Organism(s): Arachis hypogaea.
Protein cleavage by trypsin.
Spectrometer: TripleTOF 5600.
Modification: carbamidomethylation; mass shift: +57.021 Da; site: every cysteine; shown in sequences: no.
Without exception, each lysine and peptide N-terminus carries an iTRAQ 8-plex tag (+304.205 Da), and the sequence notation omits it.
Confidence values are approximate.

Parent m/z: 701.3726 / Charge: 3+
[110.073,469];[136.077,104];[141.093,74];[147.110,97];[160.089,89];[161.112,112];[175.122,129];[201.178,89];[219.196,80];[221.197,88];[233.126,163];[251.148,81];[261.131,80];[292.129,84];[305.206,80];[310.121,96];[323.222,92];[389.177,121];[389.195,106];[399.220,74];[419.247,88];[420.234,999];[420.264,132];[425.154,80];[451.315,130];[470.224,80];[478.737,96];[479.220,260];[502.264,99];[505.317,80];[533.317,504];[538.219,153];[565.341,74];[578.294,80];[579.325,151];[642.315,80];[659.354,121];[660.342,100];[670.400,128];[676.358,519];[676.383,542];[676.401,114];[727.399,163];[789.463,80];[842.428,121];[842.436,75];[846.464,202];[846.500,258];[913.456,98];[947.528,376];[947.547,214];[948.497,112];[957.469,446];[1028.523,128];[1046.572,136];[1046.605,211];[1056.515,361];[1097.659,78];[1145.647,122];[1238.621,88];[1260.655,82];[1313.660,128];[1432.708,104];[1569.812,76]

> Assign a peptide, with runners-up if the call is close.
DIHGN(deam)DVVTGIPYQIR [high, 99%]

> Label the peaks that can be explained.
immonium H at 110.073, immonium Y at 136.077, y1 at 175.122, IH internal at 251.148, YQ internal at 292.129, b1 at 420.234, b6-H2O++ at 470.224, IPYQ internal at 502.264, b2 at 533.317, b8++ at 578.294, y4 at 579.325, y5-NH3 at 659.354, y5 at 676.383, b4 at 727.399, y6 at 789.463, b5 at 842.428, y7 at 846.500, y8 at 947.528, b6 at 957.469, a7 at 1028.523, y9 at 1046.605, b7 at 1056.515, y10 at 1145.647, b9-H2O at 1238.621, b10 at 1313.660, y14 at 1569.812

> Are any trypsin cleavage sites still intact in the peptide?
No missed cleavages.

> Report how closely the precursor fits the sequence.
The mass error is -7.2 ppm, as the calculated m/z is 701.3776.